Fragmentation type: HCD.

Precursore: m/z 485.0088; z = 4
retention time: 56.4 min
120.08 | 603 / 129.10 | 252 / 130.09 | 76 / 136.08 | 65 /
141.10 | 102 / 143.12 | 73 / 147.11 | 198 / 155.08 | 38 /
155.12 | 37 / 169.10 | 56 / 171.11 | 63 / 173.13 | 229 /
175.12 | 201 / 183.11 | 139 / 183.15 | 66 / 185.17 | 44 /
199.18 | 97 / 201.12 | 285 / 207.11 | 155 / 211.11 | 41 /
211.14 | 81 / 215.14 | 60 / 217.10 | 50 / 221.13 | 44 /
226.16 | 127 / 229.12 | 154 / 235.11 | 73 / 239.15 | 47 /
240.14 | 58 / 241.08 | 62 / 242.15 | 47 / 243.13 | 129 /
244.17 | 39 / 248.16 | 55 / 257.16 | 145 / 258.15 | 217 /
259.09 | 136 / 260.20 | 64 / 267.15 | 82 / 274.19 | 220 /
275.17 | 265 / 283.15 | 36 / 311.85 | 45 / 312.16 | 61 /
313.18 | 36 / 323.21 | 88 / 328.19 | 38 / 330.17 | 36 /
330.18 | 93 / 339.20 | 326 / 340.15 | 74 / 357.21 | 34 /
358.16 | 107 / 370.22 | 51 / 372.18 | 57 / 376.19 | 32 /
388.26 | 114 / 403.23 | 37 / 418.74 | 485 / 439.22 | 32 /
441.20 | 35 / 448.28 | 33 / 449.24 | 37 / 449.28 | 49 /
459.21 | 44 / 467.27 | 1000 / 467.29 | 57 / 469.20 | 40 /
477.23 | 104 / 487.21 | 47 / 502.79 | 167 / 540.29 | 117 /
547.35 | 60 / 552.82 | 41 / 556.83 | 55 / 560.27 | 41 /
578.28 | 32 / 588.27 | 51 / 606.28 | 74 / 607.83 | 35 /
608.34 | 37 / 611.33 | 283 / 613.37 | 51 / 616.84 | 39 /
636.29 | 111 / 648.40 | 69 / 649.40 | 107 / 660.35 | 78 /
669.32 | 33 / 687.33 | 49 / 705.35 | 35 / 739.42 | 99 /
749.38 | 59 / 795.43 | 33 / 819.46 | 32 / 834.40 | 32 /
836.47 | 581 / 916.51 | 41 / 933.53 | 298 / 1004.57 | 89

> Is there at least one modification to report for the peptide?
None.

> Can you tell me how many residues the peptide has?
A total of 17 residues.

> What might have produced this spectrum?
1) FSIEEVEVAPPKAHEVR: very high, 99%

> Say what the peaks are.
m/z 467.27: y(8)(2+)
m/z 120.08: F immonium
m/z 836.47: y(7)
m/z 418.74: y(7)(2+)
m/z 933.53: y(8)
m/z 201.12: int. SI
m/z 611.33: y(5)
m/z 173.13: int. SI-28
m/z 274.19: y(2)
m/z 175.12: y(1)
m/z 502.79: y(9)(2+)
m/z 207.11: a(2)
m/z 229.12: int. EV
m/z 257.16: y(2)-17
m/z 183.11: int. SI-18
m/z 259.09: int. EE
m/z 243.13: int. IE
m/z 226.16: int. PK
m/z 540.29: y(4)
m/z 358.16: int. EEV
m/z 477.23: b(4)
m/z 141.10: int. AP-28
m/z 739.42: y(6)
m/z 330.18: b(3)-18
m/z 1004.57: y(9)
m/z 323.21: int. PPK
m/z 660.35: int. PPKAHE
m/z 340.15: int. EEV-18
m/z 606.28: b(5)
m/z 143.12: int. VA-28
m/z 235.11: b(2)
m/z 171.11: int. VA
m/z 241.08: int. EE-18
m/z 312.16: int. SIE-18
m/z 215.14: int. IE-28
m/z 372.18: int. IEE
m/z 169.10: int. AP
m/z 588.27: b(5)-18
m/z 370.22: y(6)(2+)
m/z 217.10: b(2)-18
m/z 687.33: b(6)-18
m/z 487.21: int. EEVE
m/z 311.85: y(8)(3+)
m/z 459.21: int. SIEE
m/z 211.11: int. EV-18
m/z 916.51: y(8)-17
m/z 616.84: y(11)(2+)
m/z 328.19: int. VEV
m/z 403.23: y(3)
m/z 608.34: y(11)-18(2+) 13C
m/z 449.24: a(4)
m/z 330.17: int. SIE
m/z 607.83: y(11)-18(2+)
m/z 705.35: b(6)
m/z 795.43: y(14)(2+)
m/z 578.28: a(5)
m/z 819.46: y(7)-17
m/z 834.40: b(7)

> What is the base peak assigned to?
What appears at m/z 467.27 is y(8)(2+), namely the last 8 residues (PPKAHEVR), charge 2+.